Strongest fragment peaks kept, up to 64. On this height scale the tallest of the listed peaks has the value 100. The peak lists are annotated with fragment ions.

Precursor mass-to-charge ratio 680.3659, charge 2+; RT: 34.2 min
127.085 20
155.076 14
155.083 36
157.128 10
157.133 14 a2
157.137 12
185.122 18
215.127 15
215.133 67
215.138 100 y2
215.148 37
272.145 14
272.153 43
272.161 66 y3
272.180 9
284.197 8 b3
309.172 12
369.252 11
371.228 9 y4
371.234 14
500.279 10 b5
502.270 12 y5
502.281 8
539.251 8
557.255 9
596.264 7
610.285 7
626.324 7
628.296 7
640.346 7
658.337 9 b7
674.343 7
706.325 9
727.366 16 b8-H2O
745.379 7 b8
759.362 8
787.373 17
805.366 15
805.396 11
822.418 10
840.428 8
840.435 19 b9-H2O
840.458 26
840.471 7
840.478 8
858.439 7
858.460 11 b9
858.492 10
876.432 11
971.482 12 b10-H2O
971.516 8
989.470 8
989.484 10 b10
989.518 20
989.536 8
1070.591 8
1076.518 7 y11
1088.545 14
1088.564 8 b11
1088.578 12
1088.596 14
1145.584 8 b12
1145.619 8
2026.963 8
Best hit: AIVDTGTSLMVGPV
Assignment confidence: 0.99
Modifications: none
Chemical formula: C59H102N14O20S
Monoisotopic mass: 1358.7116 Da
Precursor error: +4.2 ppm
Bonds covered: 8 of 13
Protein's organism: Homo sapiens
Neutral mass: 1358.717 Da
Order not fixed by the main ion series: A1-V3, D4-T5, G6-T7, P13-V14

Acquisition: Sample species: Homo sapiens. Experimental condition: run type: fraction series; strain: IHW09075; material: HLA-homozygous B lymphoblastoid cells; medium: RPMI with 15% fetal bovine serum and sodium pyruvate; extract: HLA-DQ-bound peptides (SPVL3 antibody affinity eluate); fraction: RP-HPLC fraction 23. Note that the peptides were measured with no protease digestion. For these measurements the instrument was TripleTOF 5600.